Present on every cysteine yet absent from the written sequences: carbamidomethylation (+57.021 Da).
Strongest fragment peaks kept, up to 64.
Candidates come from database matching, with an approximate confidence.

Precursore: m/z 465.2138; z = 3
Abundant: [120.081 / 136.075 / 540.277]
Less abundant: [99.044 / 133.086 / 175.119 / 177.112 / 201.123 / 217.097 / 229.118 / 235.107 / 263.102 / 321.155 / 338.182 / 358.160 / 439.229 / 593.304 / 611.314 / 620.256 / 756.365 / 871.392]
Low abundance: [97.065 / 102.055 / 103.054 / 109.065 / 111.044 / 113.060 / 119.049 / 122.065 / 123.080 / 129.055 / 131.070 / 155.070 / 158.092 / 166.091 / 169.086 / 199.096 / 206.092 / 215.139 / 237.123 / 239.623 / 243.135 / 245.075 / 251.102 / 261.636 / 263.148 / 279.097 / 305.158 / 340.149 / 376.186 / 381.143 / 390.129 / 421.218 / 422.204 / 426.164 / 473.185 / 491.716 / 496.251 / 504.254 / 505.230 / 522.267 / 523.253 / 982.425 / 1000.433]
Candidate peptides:
1. FDLEDYATTYR (confident)
Mods: none | Elemental formula: C63H88N14O22 | Calculated mass: 1392.6198 Da | Mass error: -0.1 ppm | Explained intensity: 77% | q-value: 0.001 | Measured neutral mass: 1392.620 Da
Peak assignments: 175.119 y1, 338.182 y2, 439.229 y3, 540.277 y4, 611.314 y5, 263.102 b2, 376.186 b3, 505.230 b4, 620.256 b5, 158.092 y1-NH3, 321.155 y2-NH3, 421.218 y3-H2O, 422.204 y3-NH3, 522.267 y4-H2O, 523.253 y4-NH3, 261.636 y4-H2O 2+, 593.304 y5-H2O, 756.365 y6-H2O, 871.392 y7-H2O, 1000.433 y8-H2O, 235.107 a2, 201.123 int DL-CO, 215.139 int LE-CO, 229.118 int DL, 243.135 int LE, 245.075 int ED, 251.102 int DY-CO, 279.097 int DY, 340.149 int DLE-H2O, 358.160 int DLE, 473.185 int DLED, 102.055 immonium E, 120.081 immonium F, 136.075 immonium Y

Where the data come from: The sample: organism: bacterioplankton community (unclassified bacteria); material: seawater, 0.2-3 µm filter fraction (free-living bacteria); setting: coastal North Sea, 1 m depth, spring phytoplankton bloom; time: sampling day 7; time of day: 9 pm (late); fraction: gel slice 20. For digestion, trypsin was used. Fragmentation was carried out by HCD, with Q Exactive as the instrument.